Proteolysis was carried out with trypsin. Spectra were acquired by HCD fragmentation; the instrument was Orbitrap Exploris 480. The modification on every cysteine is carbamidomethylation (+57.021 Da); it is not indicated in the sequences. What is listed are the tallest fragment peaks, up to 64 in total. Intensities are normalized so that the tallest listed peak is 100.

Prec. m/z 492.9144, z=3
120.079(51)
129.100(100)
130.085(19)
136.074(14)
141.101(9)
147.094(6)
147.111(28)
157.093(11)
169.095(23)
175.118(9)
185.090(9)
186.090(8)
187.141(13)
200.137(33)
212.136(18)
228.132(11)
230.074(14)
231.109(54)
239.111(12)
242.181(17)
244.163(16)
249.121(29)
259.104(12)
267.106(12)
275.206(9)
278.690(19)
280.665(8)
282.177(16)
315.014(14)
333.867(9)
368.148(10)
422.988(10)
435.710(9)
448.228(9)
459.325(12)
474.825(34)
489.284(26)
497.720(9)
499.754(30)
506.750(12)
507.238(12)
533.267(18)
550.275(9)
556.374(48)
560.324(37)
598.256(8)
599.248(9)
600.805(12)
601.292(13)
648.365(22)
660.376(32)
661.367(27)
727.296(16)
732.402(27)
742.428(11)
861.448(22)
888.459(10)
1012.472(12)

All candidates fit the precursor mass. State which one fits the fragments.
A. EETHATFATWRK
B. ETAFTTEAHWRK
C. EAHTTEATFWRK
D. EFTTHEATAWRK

D, that is, EFTTHEATAWRK. Per candidate, the matched b and y ions number 3 for A, 2 for B, 2 for C and 10 for D.

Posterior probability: 0.99
Labelled peaks:
129.100 → y1-H2O
120.079 → Imm-F
560.324 → y4
499.754 → y8 2+
249.121 → a2
147.111 → y1
661.367 → y5
732.402 → y6
489.284 → y3
861.448 → y7
130.085 → y1-NH3
727.296 → b6-H2O
600.805 → y10 2+
259.104 → b2-H2O
368.148 → internal THE
550.275 → y9 2+
280.665 → y4 2+
598.256 → b5-H2O